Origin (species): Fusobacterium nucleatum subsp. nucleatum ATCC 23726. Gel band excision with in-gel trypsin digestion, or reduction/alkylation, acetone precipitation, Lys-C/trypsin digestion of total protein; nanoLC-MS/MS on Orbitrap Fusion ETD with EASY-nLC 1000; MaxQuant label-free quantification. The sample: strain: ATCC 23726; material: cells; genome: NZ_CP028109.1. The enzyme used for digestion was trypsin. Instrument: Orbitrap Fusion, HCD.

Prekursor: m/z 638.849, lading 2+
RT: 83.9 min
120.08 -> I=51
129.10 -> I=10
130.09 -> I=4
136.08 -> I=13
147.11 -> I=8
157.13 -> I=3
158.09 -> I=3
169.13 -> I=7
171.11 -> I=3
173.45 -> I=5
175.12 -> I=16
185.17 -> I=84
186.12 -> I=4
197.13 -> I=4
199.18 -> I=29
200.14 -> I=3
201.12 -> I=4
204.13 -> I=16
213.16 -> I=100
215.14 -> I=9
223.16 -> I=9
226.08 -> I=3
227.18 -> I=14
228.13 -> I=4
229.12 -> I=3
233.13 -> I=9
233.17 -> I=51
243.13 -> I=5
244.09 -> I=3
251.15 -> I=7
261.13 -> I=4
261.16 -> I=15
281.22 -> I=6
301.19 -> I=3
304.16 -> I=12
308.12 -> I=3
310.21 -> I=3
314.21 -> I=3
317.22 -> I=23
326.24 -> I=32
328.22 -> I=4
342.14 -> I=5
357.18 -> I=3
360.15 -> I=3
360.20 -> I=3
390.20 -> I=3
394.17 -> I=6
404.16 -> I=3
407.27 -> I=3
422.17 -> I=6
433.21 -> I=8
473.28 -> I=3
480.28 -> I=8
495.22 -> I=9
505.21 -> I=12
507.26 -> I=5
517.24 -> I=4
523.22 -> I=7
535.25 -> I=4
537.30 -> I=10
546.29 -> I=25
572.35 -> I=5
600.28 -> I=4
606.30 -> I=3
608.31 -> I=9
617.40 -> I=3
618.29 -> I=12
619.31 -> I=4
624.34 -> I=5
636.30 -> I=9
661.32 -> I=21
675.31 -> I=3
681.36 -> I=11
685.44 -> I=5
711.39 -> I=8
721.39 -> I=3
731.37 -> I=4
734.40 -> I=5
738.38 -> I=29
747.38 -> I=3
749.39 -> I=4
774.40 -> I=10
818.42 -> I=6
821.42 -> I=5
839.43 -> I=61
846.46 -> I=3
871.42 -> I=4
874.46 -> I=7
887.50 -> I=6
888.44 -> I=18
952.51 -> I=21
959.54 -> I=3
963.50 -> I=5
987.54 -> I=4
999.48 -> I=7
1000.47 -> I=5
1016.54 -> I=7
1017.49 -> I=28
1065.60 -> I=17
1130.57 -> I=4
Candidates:
1. IFESDIVIGAGR 99%
Mods: none
Monoisotopic mass: 1275.6823 Da
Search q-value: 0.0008
Organism: Fusobacterium nucleatum
Observed mass: 1275.683 Da
Marked peaks: 120.08 [F immonium]; 158.09 [y1-NH3]; 175.12 [y1]; 233.17 [a2]; 261.16 [b2]; 360.20 [y4]; 390.20 [b3]; 473.28 [y5]; 572.35 [y6]; 685.44 [y7]; 887.50 [y9]; 1016.54 [y10]
Probably mixed in: VILITGGSGYLGK/2 at m/z 639.38, with 147.11 [y1]; 204.13 [y2]; 213.16 [b2]; 317.22 [y3]; 326.24 [b3]; 480.28 [y4]; 537.30 [y5]; 624.34 [y6]; 681.36 [y7]; 738.38 [y8]; 839.43 [y9]; 952.51 [y10]; 1065.60 [y11]